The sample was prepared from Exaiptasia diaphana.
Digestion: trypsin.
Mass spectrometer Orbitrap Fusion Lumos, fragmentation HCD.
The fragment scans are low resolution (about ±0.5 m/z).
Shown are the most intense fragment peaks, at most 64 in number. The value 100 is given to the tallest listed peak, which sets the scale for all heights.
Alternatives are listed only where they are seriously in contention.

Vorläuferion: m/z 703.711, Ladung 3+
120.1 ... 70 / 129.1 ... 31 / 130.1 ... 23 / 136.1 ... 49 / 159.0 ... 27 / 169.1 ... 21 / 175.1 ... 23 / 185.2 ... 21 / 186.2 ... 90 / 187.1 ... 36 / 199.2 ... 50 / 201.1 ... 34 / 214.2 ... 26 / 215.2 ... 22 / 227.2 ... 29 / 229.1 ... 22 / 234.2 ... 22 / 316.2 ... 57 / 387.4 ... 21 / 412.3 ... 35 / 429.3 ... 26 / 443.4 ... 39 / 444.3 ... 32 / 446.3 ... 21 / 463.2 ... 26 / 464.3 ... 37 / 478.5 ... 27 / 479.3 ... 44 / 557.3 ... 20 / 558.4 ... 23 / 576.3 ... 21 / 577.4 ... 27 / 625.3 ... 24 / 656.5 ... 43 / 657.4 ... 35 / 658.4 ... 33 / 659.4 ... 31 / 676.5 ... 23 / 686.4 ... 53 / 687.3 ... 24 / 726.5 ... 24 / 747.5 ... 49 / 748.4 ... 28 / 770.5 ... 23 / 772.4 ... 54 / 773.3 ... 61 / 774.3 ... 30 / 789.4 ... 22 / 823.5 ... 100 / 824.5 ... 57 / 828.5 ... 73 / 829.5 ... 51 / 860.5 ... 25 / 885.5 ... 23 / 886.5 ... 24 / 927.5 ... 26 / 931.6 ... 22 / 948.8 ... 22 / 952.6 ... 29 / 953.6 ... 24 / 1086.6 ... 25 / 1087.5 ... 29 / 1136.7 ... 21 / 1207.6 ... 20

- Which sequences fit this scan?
  NVFDEAILAALEPPEQPKK - 99%

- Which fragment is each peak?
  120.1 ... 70 [immonium F] / 129.1 ... 31 [y1-H2O] / 130.1 ... 23 [none] / 136.1 ... 49 [none] / 159.0 ... 27 [none] / 169.1 ... 21 [none] / 175.1 ... 23 [none] / 185.2 ... 21 [none] / 186.2 ... 90 [a2] / 187.1 ... 36 [none] / 199.2 ... 50 [none] / 201.1 ... 34 [none] / 214.2 ... 26 [b2] / 215.2 ... 22 [none] / 227.2 ... 29 [none] / 229.1 ... 22 [none] / 234.2 ... 22 [none] / 316.2 ... 57 [none] / 387.4 ... 21 [none] / 412.3 ... 35 [y7++] / 429.3 ... 26 [none] / 443.4 ... 39 [none] / 444.3 ... 32 [none] / 446.3 ... 21 [none] / 463.2 ... 26 [none] / 464.3 ... 37 [none] / 478.5 ... 27 [b9-H2O++] / 479.3 ... 44 [none] / 557.3 ... 20 [none] / 558.4 ... 23 [none] / 576.3 ... 21 [none] / 577.4 ... 27 [none] / 625.3 ... 24 [none] / 656.5 ... 43 [none] / 657.4 ... 35 [none] / 658.4 ... 33 [none] / 659.4 ... 31 [none] / 676.5 ... 23 [b6] / 686.4 ... 53 [none] / 687.3 ... 24 [none] / 726.5 ... 24 [y6] / 747.5 ... 49 [none] / 748.4 ... 28 [none] / 770.5 ... 23 [none] / 772.4 ... 54 [none] / 773.3 ... 61 [none] / 774.3 ... 30 [none] / 789.4 ... 22 [b7] / 823.5 ... 100 [y7] / 824.5 ... 57 [y7 M+1] / 828.5 ... 73 [none] / 829.5 ... 51 [none] / 860.5 ... 25 [b16-H2O++] / 885.5 ... 23 [b8-NH3] / 886.5 ... 24 [none] / 927.5 ... 26 [none] / 931.6 ... 22 [none] / 948.8 ... 22 [y17++] / 952.6 ... 29 [y8] / 953.6 ... 24 [none] / 1086.6 ... 25 [none] / 1087.5 ... 29 [none] / 1136.7 ... 21 [y10] / 1207.6 ... 20 [y11]

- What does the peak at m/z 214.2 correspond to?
  m/z: 214.2 | Ion: b2 | Description: the first 2 residues (NV), charge 1+